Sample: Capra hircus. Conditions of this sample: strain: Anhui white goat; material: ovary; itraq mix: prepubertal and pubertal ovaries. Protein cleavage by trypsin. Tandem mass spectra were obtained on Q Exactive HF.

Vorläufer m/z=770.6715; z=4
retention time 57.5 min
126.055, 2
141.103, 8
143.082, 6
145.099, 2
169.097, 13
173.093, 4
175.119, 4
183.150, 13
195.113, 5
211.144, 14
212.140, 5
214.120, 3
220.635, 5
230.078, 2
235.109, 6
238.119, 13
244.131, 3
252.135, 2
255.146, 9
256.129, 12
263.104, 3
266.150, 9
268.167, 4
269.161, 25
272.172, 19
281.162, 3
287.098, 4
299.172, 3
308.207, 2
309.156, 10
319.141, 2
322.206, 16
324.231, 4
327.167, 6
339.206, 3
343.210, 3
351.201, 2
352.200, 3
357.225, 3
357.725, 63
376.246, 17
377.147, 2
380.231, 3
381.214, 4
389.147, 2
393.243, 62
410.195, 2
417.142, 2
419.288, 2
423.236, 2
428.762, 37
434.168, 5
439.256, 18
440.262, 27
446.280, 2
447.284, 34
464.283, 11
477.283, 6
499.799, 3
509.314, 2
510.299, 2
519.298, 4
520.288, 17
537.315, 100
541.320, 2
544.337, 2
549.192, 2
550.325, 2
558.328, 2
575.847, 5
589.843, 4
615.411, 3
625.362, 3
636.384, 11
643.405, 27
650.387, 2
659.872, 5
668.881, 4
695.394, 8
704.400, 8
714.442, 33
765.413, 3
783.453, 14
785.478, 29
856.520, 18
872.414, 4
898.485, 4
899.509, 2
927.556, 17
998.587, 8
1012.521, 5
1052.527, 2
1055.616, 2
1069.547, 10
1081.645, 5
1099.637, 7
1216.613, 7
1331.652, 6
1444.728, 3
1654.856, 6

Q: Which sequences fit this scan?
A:
#1 (itraq8)-AAPVAAAAATPASAPLLDFGNDFVPPAPR	almost certain

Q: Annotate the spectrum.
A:
141.10,int(AP-CO)
143.08,int(AA)
145.10,int(AT-CO)
169.10,int(AP)
173.09,int(AT)
175.12,y1
183.15,int(PL-CO)
195.11,int(PP)
211.14,int(PL)
214.12,int(AAA)
220.64,y4²⁺
230.08,int(ND)
235.11,int(DF-CO)
238.12,int(PAS-H2O)
244.13,int(AAT)
255.15,y2-NH3
256.13,int(PAS)
263.10,int(DF)
266.15,int(PPA)
268.17,int(APV)
269.16,y5²⁺
272.17,y2
287.10,int(GND)
319.14,int(FGN)
324.23,int(PLL)
327.17,int(PASA)
339.21,int(APVA)
343.21,y3
376.25,b1
377.15,int(NDF)
419.29,a2
423.24,y4-NH3
434.17,int(DFGN)
439.26,int(PLLD)
440.26,y4
447.28,b2
520.29,y5-NH3
537.32,y5
544.34,b3
615.41,a4
636.38,y6
643.41,b4
714.44,b5
783.45,y7
785.48,b6
856.52,b7
898.49,y8
927.56,b8
998.59,b9
1012.52,y9
1052.53,y10-NH3
1069.55,y10
1081.65,b10-H2O
1099.64,b10
1216.61,y11
1331.65,y12
1444.73,y13
1654.86,y15

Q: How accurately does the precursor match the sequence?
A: Against the calculated m/z of 770.6684, the error is +4.0 ppm.

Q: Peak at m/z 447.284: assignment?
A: What appears at m/z 447.284 is b2, namely the first 2 residues (AA), charge 1+.

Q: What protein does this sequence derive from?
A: Reticulon (RTN4, A0A452DU29), residues 63 to 91.

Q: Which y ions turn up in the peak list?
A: y1, y2, y3, y4, y5, y6, y7, y8, y9, y10, y11, y12, y13 and y15.